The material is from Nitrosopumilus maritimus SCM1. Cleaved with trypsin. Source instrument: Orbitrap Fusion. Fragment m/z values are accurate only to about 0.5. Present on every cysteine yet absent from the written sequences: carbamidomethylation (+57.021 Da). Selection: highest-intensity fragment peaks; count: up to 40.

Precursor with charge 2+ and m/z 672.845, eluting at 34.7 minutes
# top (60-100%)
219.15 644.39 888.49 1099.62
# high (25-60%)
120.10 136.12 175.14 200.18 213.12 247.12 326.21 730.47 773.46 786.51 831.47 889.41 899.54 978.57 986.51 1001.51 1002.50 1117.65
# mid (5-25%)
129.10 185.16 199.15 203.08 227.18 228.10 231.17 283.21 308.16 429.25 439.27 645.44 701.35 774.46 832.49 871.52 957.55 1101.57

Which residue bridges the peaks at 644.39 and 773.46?
The separation is 129.07, consistent with glutamate (E) at residue mass 129.04.

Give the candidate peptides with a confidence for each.
ETLLDEPWSVR
Certainty: almost certain

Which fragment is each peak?
175.14 y1; 203.08 a2; 213.12 b2-H2O; 231.17 b2; 326.21 b3-H2O; 429.25 a4; 439.27 b4-H2O; 644.39 y5; 645.44 y5 13C; 701.35 b6; 773.46 y6; 774.46 y6 13C; 871.52 y7-NH3; 888.49 y7; 889.41 y7 13C; 1001.51 y8

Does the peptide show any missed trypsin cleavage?
The peptide contains none.